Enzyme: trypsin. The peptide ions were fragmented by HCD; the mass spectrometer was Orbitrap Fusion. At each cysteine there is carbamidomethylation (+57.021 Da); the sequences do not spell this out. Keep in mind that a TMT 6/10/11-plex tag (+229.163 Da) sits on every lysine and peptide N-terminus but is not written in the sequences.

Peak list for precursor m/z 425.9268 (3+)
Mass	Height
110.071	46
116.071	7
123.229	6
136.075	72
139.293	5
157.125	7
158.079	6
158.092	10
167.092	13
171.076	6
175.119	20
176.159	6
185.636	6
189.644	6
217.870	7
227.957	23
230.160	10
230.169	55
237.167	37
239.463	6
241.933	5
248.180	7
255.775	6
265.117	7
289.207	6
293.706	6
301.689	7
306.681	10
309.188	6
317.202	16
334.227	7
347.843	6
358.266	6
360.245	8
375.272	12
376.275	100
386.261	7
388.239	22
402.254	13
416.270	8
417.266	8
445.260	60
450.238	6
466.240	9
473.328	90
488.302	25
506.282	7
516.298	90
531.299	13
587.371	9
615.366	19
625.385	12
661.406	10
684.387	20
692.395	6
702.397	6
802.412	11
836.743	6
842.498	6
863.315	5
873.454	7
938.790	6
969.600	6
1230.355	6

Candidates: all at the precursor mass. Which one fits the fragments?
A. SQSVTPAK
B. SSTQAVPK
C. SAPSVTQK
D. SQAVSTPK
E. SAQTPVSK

D. For the b and y ions, the match counts are 3 for A, 4 for B, 3 for C, 9 for D and 4 for E.

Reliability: secure
Fragment annotation: intact tag at 230.169, y2^2+ at 237.167, a1 at 289.207, b1 at 317.202, y1-H2O at 358.266, y1 at 376.275, a2 at 417.266, b2 at 445.260, y2 at 473.328, a3 at 488.302, b3 at 516.298, a4 at 587.371, b4 at 615.366, y4 at 661.406, b5-H2O at 684.387, b5 at 702.397